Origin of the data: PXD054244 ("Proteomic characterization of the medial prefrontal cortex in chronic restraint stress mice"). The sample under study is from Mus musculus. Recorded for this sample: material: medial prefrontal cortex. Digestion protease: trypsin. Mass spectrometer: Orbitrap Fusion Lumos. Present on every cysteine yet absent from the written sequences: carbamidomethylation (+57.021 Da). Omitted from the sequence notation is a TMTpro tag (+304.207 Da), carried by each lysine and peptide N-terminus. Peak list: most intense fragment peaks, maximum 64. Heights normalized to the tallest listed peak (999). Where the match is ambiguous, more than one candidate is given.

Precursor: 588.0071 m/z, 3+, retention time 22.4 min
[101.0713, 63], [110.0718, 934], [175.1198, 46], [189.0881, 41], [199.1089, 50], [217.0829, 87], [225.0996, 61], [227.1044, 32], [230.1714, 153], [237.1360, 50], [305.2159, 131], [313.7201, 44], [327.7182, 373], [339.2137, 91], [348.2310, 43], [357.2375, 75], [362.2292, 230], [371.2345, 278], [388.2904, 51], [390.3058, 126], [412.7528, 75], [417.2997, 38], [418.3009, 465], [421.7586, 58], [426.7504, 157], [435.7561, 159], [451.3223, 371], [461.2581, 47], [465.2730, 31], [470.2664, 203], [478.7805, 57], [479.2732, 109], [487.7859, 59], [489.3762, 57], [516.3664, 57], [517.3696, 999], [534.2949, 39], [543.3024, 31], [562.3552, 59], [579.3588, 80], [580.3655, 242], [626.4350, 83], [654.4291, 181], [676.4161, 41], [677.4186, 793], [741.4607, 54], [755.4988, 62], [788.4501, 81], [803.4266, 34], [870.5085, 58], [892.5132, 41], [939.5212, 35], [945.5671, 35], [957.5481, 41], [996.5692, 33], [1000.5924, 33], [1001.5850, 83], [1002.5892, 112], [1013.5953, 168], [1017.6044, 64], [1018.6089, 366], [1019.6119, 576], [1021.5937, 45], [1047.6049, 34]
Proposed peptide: IVHSESQPEK, probability 0.99
PTMs: only the fixed ones
Calculated monoisotopic mass: 1760.9918 Da
Matched intensity: 72%
Source protein: Protein Shroom2 (Shroom2, A2ALU4)
Protein's organism: Mus musculus
Precursor neutral mass: 1760.999 Da
Fragment assignments: 451.3223 y(1); 580.3655 y(2); 677.4186 y(3); 339.2137 y(3)(2+); 892.5132 y(5); 418.3009 b(1); 517.3696 b(2); 654.4291 b(3); 327.7182 b(3)(2+); 741.4607 b(4); 371.2345 b(4)(2+); 870.5085 b(5); 435.7561 b(5)(2+); 479.2732 b(6)(2+); 543.3024 b(7)(2+); 562.3552 y(2)-18; 788.4501 y(4)-17; 362.2292 b(4)-18(2+); 426.7504 b(5)-18(2+); 939.5212 b(6)-18; 470.2664 b(6)-18(2+); 534.2949 b(7)-18(2+); 390.3058 a(1); 489.3762 a(2); 626.4350 a(3); 189.0881 int(SE-28); 199.1089 int(PE-28); 217.0829 int(SE); 225.0996 int(HS); 227.1044 int(PE); 237.1360 int(VH); 101.0713 imm Q; 110.0718 imm H; 305.2159 whole tag